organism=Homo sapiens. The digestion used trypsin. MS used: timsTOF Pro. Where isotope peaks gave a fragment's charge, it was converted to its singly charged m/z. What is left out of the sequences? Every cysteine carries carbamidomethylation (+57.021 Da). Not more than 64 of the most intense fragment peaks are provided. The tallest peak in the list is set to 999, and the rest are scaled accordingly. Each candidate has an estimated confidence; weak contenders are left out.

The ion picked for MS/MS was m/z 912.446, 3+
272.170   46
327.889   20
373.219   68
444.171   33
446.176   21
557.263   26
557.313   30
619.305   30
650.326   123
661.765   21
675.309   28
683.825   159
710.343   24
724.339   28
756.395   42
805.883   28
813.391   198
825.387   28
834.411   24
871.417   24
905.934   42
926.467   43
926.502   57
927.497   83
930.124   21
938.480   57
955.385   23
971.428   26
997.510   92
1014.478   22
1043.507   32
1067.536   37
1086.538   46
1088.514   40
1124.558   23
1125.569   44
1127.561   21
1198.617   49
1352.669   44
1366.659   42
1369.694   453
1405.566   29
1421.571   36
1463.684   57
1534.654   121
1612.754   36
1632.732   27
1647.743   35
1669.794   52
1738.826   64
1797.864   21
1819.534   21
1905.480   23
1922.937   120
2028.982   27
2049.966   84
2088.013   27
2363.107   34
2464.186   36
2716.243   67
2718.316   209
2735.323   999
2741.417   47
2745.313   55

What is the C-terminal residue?
R, arginine.

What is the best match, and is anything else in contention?
1. PVFTHENIQGGGEPFQALYNYTPR (99%)

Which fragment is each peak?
{"p": 2735.323, "y11": 1369.694, "y6": 813.391, "b13^2": 683.825, "y5": 650.326, "b18": 1922.937, "y8": 997.510, "y3": 373.219, "b16": 1738.826, "b14": 1463.684, "b8": 938.480, "y15": 1669.794, "y2": 272.170, "y9": 1125.569, "y11-17": 1352.669, "y7": 926.467, "b13": 1366.659, "b22": 2464.186, "y14": 1612.754, "b21": 2363.107, "b19^2": 1043.507, "b12^2": 619.305, "b15^2": 805.883, "b13-17^2": 675.309, "b7": 825.387, "y16": 1797.864}

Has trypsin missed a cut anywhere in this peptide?
No missed sites.

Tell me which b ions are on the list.
b7, b8, b12, b13, b14, b15, b16, b18, b19, b21 and b22.

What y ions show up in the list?
y2, y3, y5, y6, y7, y8, y9, y11, y14, y15 and y16.